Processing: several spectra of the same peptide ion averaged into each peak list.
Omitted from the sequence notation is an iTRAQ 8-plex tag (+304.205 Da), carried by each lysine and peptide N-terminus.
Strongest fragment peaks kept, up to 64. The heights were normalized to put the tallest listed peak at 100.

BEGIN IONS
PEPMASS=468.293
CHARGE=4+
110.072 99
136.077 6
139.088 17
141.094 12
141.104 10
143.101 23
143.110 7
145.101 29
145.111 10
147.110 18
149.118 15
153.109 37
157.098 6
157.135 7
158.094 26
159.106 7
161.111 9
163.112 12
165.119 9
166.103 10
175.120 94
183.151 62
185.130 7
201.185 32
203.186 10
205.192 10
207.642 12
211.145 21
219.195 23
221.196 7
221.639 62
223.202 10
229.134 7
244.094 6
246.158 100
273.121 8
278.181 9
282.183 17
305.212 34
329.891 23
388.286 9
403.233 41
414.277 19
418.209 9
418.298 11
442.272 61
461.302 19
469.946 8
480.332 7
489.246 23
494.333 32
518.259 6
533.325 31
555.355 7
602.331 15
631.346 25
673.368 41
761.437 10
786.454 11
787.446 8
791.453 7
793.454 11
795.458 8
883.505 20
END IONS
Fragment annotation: y1+ +R = 175.120 | y2+ +A = 246.158 | y4+ +GD = 418.209 | y5+ +A = 489.246 | y6+ +L = 602.331 | y7+ +A = 673.368 | y8+ +I = 786.454 | y9+ +P = 883.505 | b1+ +H = 442.272 | b1++ = 221.639 | b2+ +L = 555.355 | b2++ = 278.181 | b3++ +K = 494.333 | b3+++ = 329.891 | b7+++ = 461.302 | y1-NH3+ = 158.094 | y2-NH3+ = 229.134 | a1+ = 414.277 | IA-CO internal = 157.135 | PI-CO internal = 183.151 | IA internal = 185.130 | PI internal = 211.145 | AGD internal = 244.094 | PIA internal = 282.183 | immonium H = 110.072 | cleaved tag = 305.212 | y8+ isotope = 787.446
Assignment: HLKPIALAGDAR, confident
Mods: only the fixed ones
Elemental formula: C70[13C]14H144N24[15N]2O21
Monoisotopic mass: 1869.1410 Da
Protein's organism: Escherichia coli
Residues whose order the peaks leave open: G9-D10

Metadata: The origin of the sample is Escherichia coli. Dissociation method: HCD.